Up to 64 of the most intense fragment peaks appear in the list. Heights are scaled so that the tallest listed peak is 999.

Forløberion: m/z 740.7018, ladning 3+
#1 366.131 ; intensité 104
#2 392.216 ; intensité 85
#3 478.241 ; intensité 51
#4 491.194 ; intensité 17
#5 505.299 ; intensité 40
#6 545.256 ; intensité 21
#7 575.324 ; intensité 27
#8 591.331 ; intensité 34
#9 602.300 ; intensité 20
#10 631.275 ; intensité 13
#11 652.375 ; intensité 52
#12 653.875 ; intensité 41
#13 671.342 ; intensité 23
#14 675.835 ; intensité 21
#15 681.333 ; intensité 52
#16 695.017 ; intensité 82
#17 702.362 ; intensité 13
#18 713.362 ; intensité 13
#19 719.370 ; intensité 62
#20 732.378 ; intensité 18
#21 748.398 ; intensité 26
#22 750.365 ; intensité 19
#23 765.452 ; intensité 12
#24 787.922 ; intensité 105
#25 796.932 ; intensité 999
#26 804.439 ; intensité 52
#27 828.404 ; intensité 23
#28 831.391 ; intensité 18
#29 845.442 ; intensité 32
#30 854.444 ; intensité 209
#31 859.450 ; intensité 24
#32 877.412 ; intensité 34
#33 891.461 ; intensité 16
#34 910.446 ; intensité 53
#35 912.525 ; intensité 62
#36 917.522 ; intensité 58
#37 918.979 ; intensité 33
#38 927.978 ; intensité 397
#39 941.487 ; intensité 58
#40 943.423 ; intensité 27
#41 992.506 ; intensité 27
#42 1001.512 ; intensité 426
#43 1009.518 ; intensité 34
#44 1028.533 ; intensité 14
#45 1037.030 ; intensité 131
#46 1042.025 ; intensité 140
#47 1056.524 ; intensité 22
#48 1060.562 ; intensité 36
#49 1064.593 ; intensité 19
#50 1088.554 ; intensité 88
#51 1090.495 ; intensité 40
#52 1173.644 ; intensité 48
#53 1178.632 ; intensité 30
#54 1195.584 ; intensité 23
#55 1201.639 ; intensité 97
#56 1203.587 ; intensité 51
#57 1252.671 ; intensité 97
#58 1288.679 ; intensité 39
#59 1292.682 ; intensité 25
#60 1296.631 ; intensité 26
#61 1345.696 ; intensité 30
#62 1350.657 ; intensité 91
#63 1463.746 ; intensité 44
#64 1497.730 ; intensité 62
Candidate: M(ox)AFFDPSRPQDFLFISGTK
Estimated confidence: 0.99
Modified residues: oxidation on M1 | Molecular formula: C103H150N24O29S | Monoisotopic mass: 2219.0721 Da | Error: +5.2 ppm | Intensity explained: 61% | Protein: ATP sulfurylase 1, chloroplastic (APS1, Q9LIK9) | Location: 400-418 | Observed mass: 2219.084 Da
Fragment assignments: 796.932 is y14++, 1001.512 is y17++, 927.978 is y16++, 854.444 is y15++, 1037.030 is y18++, 787.922 is y14-H2O++, 1252.671 is y11, 392.216 is y4, 719.370 is prec-CH4SO+++, 912.525 is y8, 652.375 is y6, 681.333 is PSRPQD internal, 505.299 is y5, 918.979 is y16-H2O++, 845.442 is y15-H2O++, 992.506 is y17-H2O++, 748.398 is y13++, 765.452 is y7
Probably co-isolated: SPTGEVIFGGETMR, charge 2, m/z 740.86; its peaks: 910.446 is y8, 1009.518 is y9, 1195.584 is y11, 1296.631 is y12

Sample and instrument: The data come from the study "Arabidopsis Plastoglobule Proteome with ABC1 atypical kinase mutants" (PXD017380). Sample from Arabidopsis thaliana. Conditions of this sample: strain: Col-0; time: 2.5 weeks growth; medium: soil, 16 hour photoperiod. Protease: trypsin. The spectra were recorded on Q Exactive.